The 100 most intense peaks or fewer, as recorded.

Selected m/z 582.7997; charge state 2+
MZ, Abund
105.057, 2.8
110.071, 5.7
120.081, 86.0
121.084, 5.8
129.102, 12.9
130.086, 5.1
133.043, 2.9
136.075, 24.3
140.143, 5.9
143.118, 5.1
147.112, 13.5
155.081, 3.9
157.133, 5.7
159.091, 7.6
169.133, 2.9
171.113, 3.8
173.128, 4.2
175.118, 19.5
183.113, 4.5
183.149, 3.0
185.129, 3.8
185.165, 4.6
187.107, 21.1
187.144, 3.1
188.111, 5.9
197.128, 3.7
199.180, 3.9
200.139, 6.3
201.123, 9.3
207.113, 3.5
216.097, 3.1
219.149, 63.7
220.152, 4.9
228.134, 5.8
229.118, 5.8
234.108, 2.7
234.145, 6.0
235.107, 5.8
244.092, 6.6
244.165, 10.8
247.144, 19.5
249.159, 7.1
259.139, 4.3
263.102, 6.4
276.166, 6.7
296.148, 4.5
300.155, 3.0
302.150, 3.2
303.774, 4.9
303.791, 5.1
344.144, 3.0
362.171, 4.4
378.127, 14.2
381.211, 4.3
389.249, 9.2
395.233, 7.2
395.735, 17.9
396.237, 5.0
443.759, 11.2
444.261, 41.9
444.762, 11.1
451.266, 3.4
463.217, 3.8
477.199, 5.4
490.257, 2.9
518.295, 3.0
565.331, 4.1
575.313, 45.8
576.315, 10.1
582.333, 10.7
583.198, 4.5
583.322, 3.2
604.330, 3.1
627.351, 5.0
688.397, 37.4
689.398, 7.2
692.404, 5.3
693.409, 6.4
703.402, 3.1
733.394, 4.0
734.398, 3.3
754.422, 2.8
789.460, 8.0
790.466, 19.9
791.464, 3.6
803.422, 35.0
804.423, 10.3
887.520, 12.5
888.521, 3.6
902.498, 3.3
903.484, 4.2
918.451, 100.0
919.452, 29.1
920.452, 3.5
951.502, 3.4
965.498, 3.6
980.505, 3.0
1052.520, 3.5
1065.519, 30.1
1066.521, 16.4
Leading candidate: VFDDLGELTR, 0.99
Calculated mass: 1163.5823 Da
Error: +2.2 ppm
Intensity explained: 58%
Backbone bonds with an ion: 9 of 9
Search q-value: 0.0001
Protein match: Uncharacterized protein LOC116300779 isoform X1 (LOC116300779, A0A6P8IFP2)
Precursor neutral mass: 1163.585 Da
Explained peaks: 120.08 -> Imm-F | 121.08 -> Imm-F 13C | 143.12 -> int. LG-CO | 171.11 -> int. LG | 175.12 -> y1 | 201.12 -> int. DL-CO | 219.15 -> a2 | 220.15 -> a2 13C | 229.12 -> int. DL | 235.11 -> int. FD-CO | 247.14 -> b2 | 259.14 -> y2-NH3 | 263.10 -> int. FD | 276.17 -> y2 | 300.16 -> int. LGE | 344.14 -> int. DDL | 362.17 -> b3 | 378.13 -> int. FDD | 389.25 -> y3 | 477.20 -> b4 | 518.30 -> y4 | 575.31 -> y5 | 576.32 -> y5 13C | 688.40 -> y6 | 689.40 -> y6 13C | 803.42 -> y7 | 804.42 -> y7 13C | 918.45 -> y8 | 919.45 -> y8 13C | 920.45 -> y8 13C2 | 1065.52 -> y9 | 1066.52 -> y9 13C

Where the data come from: The sample originates from Actinia fragacea. Recorded for this sample: material: nematocysts; extract: SDT buffer protein extract, trypsin digest. Digestion: trypsin. Analysis was carried out on Q Exactive HF.